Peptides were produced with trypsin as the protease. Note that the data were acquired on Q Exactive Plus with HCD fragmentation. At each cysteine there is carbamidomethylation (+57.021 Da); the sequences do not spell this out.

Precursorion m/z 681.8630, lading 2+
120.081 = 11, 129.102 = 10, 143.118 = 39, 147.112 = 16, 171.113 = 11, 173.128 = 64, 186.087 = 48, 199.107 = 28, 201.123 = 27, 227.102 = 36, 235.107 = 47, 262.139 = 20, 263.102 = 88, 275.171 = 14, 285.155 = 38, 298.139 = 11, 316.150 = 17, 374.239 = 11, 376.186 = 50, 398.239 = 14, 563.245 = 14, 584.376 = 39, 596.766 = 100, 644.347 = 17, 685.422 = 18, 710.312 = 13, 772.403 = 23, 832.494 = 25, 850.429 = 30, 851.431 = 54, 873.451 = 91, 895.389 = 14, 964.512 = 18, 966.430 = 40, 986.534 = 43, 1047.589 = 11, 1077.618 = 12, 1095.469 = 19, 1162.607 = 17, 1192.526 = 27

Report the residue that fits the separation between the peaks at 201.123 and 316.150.
A difference of 115.027 is observed; it matches aspartate (D), residue mass 115.027.

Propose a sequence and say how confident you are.
SLDSQFTPLVQK [90%]

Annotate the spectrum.
| m/z | ion |
|---|---|
| 173.13 | a2 |
| 584.38 | y5 |
| 201.12 | b2 |
| 832.49 | y7 |
| 685.42 | y6 |
| 316.15 | b3 |
| 1162.61 | y10 |
| 147.11 | y1 |
| 275.17 | y2 |
| 120.08 | immonium F |
| 1047.59 | y9 |
| 374.24 | y3 |
| 298.14 | b3-18 |
| 129.10 | y1-18 |
Apparently also in the isolation window: AVPEANAFWDDK, charge 2, m/z 681.82; its peaks: b2 171.11, y2 262.14, y4 563.25, y5 710.31, y7 895.39, y8 966.43, y9 1095.47, y10 1192.53